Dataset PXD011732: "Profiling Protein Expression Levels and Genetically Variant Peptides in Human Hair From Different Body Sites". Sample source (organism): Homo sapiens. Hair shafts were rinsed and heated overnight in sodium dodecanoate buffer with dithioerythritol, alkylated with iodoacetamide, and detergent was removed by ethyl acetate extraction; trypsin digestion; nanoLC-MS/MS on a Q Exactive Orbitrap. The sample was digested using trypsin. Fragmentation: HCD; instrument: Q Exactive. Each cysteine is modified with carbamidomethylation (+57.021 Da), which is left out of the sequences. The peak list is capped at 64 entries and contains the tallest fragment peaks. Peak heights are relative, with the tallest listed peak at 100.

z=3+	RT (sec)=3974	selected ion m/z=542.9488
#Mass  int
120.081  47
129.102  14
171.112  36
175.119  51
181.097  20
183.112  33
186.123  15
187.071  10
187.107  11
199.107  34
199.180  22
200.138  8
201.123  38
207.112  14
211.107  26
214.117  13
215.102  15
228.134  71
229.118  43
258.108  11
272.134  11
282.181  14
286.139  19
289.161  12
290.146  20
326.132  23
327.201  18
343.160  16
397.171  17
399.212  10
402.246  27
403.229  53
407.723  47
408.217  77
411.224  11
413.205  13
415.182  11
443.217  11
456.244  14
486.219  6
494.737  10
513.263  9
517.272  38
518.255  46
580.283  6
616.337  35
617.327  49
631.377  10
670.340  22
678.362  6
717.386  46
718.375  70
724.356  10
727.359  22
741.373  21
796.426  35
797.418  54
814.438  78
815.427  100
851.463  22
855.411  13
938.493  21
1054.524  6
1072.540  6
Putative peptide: LNVEVDAAPTVDLN[Deamidated]R (prob. 90%)
Elemental formula: C69H115N19O26; Monoisotopic mass: 1625.8261 Da; Precursor error: -0.9 ppm; Matched intensity: 64%; Backbone bonds with an ion: 13 of 14; Source protein: Keratin, type I cuticular Ha1 (KRT31, Q15323); Position in protein: 209-223; Order not fixed by the main ion series: L1-N2
What each peak is: y7 815.427 | y7^2 408.217 | b2 228.134 | y6 718.375 | y7-H2O 797.418 | y3 403.229 | y1 175.119 | y5 617.327 | y4 518.255 | internal VE 229.118 | internal TV 201.123 | internal PT-CO 171.112 | internal PT 199.107 | internal TV-H2O 183.112 | b2-NH3 211.107 | b6 670.340 | b7 741.373 | internal PT-H2O 181.097 | y2 290.146 | internal VDA 286.139 | b3 327.201 | internal NVE 343.160 | internal NV-CO 186.123 | internal VD 215.102 | b4 456.244 | internal NV 214.117 | internal PTVD 413.205 | internal DAA 258.108 | y2-H2O 272.134 | internal EVDA 415.182 | internal VD-CO 187.107 | b7-NH3 724.356 | y7-H2O^2 399.212 | internal DA 187.071 | a2 200.138 | y10-H2O 1054.524 | y10 1072.540